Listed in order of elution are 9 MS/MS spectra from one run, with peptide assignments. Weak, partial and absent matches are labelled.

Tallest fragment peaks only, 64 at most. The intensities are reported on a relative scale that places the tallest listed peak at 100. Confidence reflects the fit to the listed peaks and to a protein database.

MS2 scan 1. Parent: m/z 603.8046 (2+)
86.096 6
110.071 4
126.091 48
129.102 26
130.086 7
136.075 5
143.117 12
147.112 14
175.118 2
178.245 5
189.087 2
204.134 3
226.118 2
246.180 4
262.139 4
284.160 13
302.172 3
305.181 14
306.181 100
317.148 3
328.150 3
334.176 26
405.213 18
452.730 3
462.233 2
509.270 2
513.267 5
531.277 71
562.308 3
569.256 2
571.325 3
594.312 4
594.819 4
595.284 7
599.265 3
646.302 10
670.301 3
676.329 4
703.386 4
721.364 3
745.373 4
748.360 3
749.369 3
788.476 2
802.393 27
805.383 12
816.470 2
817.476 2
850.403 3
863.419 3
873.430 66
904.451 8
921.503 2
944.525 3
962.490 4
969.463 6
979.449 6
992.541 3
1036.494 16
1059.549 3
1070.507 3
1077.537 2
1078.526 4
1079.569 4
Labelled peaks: 126.091 (immonium K(ac)-NH3) | 129.102 (y1-H2O) | 130.086 (y1-NH3) | 136.075 (immonium Y) | 143.117 (a1) | 147.112 (y1) | 204.134 (y2) | 305.181 (y3) | 306.181 (a2) | 317.148 (b2-NH3) | 328.150 (internal-PET) | 334.176 (b2) | 405.213 (b3) | 462.233 (b4) | 513.267 (y5-H2O) | 531.277 (y5) | 595.284 (p-NH3(2+)) | 646.302 (y6) | 676.329 (b6) | 745.373 (y7) | 802.393 (y8) | 873.430 (y9) | 1036.494 (y10)
Plausible peptides:
#1 K(ac)YAGVDPETGK: 0.75
#2 (ac)-KYAGVDPETGK: 0.10
Positional isomers that this scan does not fully resolve.
Observed mass: 1205.595 Da

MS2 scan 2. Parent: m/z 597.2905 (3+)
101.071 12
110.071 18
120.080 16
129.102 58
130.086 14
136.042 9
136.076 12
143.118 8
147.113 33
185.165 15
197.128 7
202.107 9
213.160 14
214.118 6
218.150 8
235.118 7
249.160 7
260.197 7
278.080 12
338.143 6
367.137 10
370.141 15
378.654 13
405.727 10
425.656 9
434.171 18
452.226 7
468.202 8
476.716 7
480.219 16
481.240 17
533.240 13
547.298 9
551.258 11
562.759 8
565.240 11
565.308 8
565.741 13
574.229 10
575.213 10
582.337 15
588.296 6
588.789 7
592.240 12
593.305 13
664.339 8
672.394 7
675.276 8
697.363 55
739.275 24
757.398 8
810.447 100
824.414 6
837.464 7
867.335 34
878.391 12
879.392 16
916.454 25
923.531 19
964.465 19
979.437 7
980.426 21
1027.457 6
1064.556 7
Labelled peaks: 101.071 (immonium Q) | 110.071 (immonium H) | 129.102 (y1-H2O) | 130.086 (y1-NH3) | 136.042 (a1) | 147.113 (y1) | 218.150 (y2) | 278.080 (b2) | 367.137 (internal-DNH) | 370.141 (b6(2+)) | 405.727 (y7(2+)) | 425.656 (b7-NH3(2+)) | 434.171 (b7(2+)) | 480.219 (internal-IDNH) | 565.308 (y5-NH3) | 574.229 (b5-H2O) | 575.213 (b5-NH3) | 582.337 (y5) | 592.240 (b5) | 675.276 (b6-CH4SO) | 697.363 (y6) | 739.275 (b6) | 810.447 (y7) | 867.335 (b7) | 923.531 (y8) | 980.426 (b8)
Plausible peptides:
#1 M(diox)NDKAM(ox)QIIDNHLAK: 0.90
Monoisotopic mass: 1788.8499 Da | Observed mass: 1788.850 Da

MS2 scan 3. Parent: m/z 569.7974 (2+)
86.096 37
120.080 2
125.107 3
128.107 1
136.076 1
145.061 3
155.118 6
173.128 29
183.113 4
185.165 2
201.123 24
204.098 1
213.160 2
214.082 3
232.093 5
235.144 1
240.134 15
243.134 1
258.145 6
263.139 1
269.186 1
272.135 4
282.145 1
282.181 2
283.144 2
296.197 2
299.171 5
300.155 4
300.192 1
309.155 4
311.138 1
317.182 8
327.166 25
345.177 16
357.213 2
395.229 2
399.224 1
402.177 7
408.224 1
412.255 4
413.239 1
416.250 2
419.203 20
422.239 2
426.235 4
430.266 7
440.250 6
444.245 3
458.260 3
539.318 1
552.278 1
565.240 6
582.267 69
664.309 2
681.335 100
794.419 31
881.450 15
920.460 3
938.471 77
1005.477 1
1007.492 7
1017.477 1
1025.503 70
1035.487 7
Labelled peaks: 86.096 (immonium L/I) | 120.080 (immonium F) | 136.076 (immonium Y) | 145.061 (internal-SG) | 173.128 (a2) | 183.113 (b2-H2O) | 185.165 (internal-IV-CO) | 201.123 (b2) | 213.160 (internal-IV) | 214.082 (internal-SGS-H2O) | 232.093 (internal-SGS) | 235.144 (internal-VY-CO) | 240.134 (b3-H2O) | 258.145 (b3) | 263.139 (internal-VY) | 272.135 (y2) | 282.181 (internal-SIV-H2O) | 283.144 (internal-YF-CO) | 300.192 (internal-SIV) | 311.138 (internal-YF) | 317.182 (a4) | 327.166 (b4-H2O) | 345.177 (b4) | 357.213 (internal-GSIV) | 402.177 (y3-NH3) | 419.203 (y3) | 430.266 (a5) | 440.250 (b5-H2O) | 458.260 (b5) | 539.318 (b6-H2O) | 565.240 (y4-NH3) | 582.267 (y4) | 664.309 (y5-NH3) | 681.335 (y5) | 794.419 (y6) | 881.450 (y7) | 920.460 (y8-H2O) | 938.471 (y8) | 1007.492 (y9-H2O) | 1025.503 (y9)
Plausible peptides:
#1 LSGSIVYFD(-h2o)R: 0.85
Monoisotopic mass: 1137.5819 Da | Observed mass: 1137.580 Da

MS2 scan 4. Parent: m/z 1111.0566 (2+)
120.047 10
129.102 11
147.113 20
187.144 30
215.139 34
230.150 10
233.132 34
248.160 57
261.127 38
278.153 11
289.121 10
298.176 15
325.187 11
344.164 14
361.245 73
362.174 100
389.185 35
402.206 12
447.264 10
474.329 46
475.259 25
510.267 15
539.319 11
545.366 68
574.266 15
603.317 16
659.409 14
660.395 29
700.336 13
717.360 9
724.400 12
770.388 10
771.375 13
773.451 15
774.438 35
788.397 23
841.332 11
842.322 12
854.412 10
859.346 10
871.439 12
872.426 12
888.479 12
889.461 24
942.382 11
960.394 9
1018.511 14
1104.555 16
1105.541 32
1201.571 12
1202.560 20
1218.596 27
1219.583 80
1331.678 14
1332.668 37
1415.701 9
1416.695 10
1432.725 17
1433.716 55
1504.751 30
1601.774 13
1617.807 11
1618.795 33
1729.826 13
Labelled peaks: 129.102 (y1-H2O) | 147.113 (y1) | 187.144 (a2) | 215.139 (b2) | 230.150 (y2-H2O) | 233.132 (internal-LM(ox)-CO) | 248.160 (y2) | 261.127 (internal-LM(ox)) | 298.176 (b3-CH4SO) | 344.164 (b3-H2O) | 361.245 (y3) | 362.174 (b3) | 389.185 (internal-M(ox)LQ) | 447.264 (a4) | 474.329 (y4) | 475.259 (b4) | 539.319 (b5-CH4SO) | 545.366 (y5) | 603.317 (b5) | 660.395 (y6) | 700.336 (b6-NH3) | 717.360 (b6) | 724.400 (b7-CH4SO) | 770.388 (b7-H2O) | 771.375 (b7-NH3) | 774.438 (y7) | 788.397 (b7) | 871.439 (b8-H2O) | 872.426 (b8-NH3) | 1018.511 (y9) | 1105.541 (y10) | 1201.571 (y11-H2O) | 1202.560 (y11-NH3) | 1219.583 (y11) | 1415.701 (y13-H2O) | 1416.695 (y13-NH3) | 1433.716 (y13) | 1504.751 (y14) | 1601.774 (y15-NH3) | 1618.795 (y15) | 1729.826 (y16-NH3)
Plausible peptides:
#1 TLM(ox)LQNATINSEDNN(deam)AILTK: 0.40
#2 TLM(ox)LQNATIN(deam)SEDNNAILTK: 0.25
#3 TLM(ox)LQNATINSEDN(deam)NAILTK: 0.20
Positional isomers that this scan does not fully resolve.
Observed mass: 2220.099 Da

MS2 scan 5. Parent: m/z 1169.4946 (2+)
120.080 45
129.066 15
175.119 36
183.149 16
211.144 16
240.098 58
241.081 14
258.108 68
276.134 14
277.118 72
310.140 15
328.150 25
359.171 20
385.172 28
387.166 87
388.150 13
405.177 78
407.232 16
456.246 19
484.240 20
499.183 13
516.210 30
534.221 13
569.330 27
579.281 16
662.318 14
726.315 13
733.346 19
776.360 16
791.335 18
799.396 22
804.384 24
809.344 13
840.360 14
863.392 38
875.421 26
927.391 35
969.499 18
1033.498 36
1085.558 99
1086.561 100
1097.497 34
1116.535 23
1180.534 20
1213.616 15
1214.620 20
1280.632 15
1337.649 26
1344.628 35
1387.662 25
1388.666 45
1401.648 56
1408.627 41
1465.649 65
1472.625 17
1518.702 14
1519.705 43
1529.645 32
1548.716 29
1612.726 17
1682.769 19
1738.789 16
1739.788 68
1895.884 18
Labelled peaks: 120.080 (immonium F) | 240.098 (b2-H2O) | 241.081 (b2-NH3) | 258.108 (b2) | 387.166 (b3-H2O) | 388.150 (b3-NH3) | 405.177 (b3) | 516.210 (b4-H2O) | 534.221 (b4) | 726.315 (y6) | 791.335 (b6-H2O) | 809.344 (b6) | 840.360 (y7) | 927.391 (y8) | 1097.497 (y10) | 1180.534 (y11-CH4SO) | 1408.627 (y13-CH4SO) | 1465.649 (y14-CH4SO) | 1472.625 (y13) | 1529.645 (y14) | 1612.726 (y15-CH4SO)
Plausible peptides:
#1 EQFEQFGPMM(ox)GLSNMGDM(diox)IK: 0.15
#2 EQFEQFGPM(ox)MGLSNMGDM(diox)IK: 0.10
#3 EQFEQFGPMM(ox)GLSNM(diox)GDMIK: 0.10
Positional isomers that this scan does not fully resolve.
Observed mass: 2336.975 Da

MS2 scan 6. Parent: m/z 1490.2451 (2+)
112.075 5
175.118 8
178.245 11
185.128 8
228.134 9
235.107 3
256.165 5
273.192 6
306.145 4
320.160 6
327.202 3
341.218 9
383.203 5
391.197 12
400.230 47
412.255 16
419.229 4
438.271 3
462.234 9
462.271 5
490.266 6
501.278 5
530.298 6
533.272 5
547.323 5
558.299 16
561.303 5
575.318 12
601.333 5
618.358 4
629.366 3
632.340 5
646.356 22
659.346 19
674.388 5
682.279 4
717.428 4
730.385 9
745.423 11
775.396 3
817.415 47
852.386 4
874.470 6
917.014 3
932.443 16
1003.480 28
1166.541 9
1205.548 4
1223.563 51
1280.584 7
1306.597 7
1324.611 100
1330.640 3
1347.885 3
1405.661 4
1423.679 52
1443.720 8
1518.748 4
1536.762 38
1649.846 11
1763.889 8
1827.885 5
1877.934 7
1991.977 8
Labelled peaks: 175.118 (y1) | 185.128 (b2) | 228.134 (internal-AK(fo)) | 235.107 (internal-YA) | 256.165 (b3) | 320.160 (internal-K(fo)Y) | 341.218 (internal-LAK(fo)) | 383.203 (y3-NH3) | 391.197 (internal-AK(fo)Y) | 400.230 (y3) | 412.255 (b4) | 462.234 (internal-AK(fo)YA) | 490.266 (internal-K(fo)YAV) | 501.278 (y4) | 547.323 (a5) | 558.299 (y5) | 575.318 (b5) | 618.358 (a6) | 646.356 (b6) | 659.346 (y6) | 717.428 (a7) | 730.385 (y7) | 745.423 (b7) | 817.415 (y8) | 874.470 (b8) | 932.443 (y9) | 1003.480 (y10) | 1166.541 (y11) | 1205.548 (y12-H2O) | 1223.563 (y12) | 1306.597 (y13-H2O) | 1324.611 (y13) | 1330.640 (b12) | 1405.661 (y14-H2O) | 1423.679 (y14) | 1443.720 (b13) | 1518.748 (y15-H2O) | 1536.762 (y15) | 1649.846 (y16) | 1763.889 (y17) | 1877.934 (y18) | 1991.977 (y19)
Plausible peptides:
#1 ALAK(fo)YAVENNNNLLVTGYADSATGTPQR: 0.90
Monoisotopic mass: 2978.4734 Da | Protein's organism: Prevotella intermedia | Observed mass: 2978.476 Da

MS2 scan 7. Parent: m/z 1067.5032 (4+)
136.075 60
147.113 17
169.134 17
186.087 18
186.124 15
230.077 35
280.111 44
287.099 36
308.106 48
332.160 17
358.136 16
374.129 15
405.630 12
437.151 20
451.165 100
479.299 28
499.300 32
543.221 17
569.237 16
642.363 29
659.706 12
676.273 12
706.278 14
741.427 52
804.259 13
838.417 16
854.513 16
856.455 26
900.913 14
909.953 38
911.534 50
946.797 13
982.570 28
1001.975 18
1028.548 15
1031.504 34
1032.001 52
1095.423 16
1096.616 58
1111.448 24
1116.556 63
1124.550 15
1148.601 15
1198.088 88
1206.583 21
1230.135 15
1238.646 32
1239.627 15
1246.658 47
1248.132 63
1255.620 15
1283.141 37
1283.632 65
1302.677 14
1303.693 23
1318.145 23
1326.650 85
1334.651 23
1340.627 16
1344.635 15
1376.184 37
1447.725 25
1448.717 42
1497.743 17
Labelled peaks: 136.075 (immonium Y) | 147.113 (y1) | 186.087 (internal-GAG) | 230.077 (b2) | 287.099 (b3) | 358.136 (b4) | 374.129 (internal-SNGD) | 479.299 (y3) | 543.221 (b6) | 642.363 (y4) | 706.278 (b7) | 741.427 (y5) | 854.513 (y6) | 911.534 (y7) | 982.570 (y8) | 1096.616 (y9) | 1111.448 (b11) | 1148.601 (y19(2+)) | 1246.658 (y21(2+))
Plausible peptides:
#1 NDGAGQYGYNAYSNGDQPVYNIHNSMVQLNAGIVYK(cam)FK: 0.35
Observed mass: 4265.984 Da

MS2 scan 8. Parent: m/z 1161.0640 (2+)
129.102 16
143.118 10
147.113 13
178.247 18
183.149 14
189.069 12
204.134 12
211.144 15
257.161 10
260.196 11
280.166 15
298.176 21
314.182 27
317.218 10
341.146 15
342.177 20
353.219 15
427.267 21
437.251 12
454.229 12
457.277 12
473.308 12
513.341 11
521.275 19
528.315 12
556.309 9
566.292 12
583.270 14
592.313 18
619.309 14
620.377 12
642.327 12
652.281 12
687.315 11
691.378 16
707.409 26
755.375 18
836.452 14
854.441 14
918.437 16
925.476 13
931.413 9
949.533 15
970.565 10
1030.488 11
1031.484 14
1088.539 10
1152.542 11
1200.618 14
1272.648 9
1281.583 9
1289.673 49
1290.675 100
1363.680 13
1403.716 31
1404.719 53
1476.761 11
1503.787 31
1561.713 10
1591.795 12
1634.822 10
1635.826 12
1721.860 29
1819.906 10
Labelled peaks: 129.102 (y1-H2O) | 147.113 (y1) | 189.069 (b2) | 260.196 (y2) | 280.166 (internal-PLS-H2O) | 298.176 (internal-PLS) | 341.146 (internal-N(deam)PQ) | 454.229 (internal-PQDI) | 473.308 (y4) | 583.270 (internal-PQDIE) | 620.377 (y5) | 687.315 (b7) | 707.409 (y6) | 836.452 (y7) | 949.533 (y8) | 1152.542 (p-NH3(2+)) | 1272.648 (y11-NH3) | 1289.673 (y11) | 1404.719 (y12) | 1503.787 (y13) | 1634.822 (y14) | 1635.826 (y14 M+1) | 1721.860 (y15)
Plausible peptides:
#1 GMSNPLSMVN(deam)PQDIESFNVLK: 0.90
Monoisotopic mass: 2320.1079 Da | Observed mass: 2320.113 Da

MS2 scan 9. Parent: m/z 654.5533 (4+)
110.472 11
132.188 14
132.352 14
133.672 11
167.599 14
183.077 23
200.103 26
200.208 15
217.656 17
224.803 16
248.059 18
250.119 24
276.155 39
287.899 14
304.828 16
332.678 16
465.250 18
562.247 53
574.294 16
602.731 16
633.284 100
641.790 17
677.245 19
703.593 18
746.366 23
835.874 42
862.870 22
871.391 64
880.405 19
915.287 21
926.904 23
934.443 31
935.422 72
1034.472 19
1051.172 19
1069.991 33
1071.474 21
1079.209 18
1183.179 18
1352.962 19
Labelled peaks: 183.077 (b2-NH3) | 200.103 (b2) | 276.155 (y2) | 562.247 (y5) | 633.284 (y6) | 746.366 (y7) | 934.443 (y17(2+))
Plausible peptides:
#1 AQNYAEAANLLQSTLDQLAGNDEK with a potassium ion in place of a proton (+37.956 Da); the site is not settled: 0.40
Observed mass: 2614.184 Da

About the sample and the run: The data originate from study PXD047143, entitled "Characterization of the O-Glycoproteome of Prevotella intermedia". Source species: Prevotella intermedia ATCC 25611 = DSM 20706. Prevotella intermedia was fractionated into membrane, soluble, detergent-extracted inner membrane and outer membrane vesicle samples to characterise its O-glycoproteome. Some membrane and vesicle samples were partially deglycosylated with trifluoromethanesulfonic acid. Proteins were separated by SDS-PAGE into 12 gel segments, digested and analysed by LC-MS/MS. The sample: strain: ATCC 25611. The proteins were cleaved with trypsin. The mass spectrometer was Orbitrap Fusion Lumos.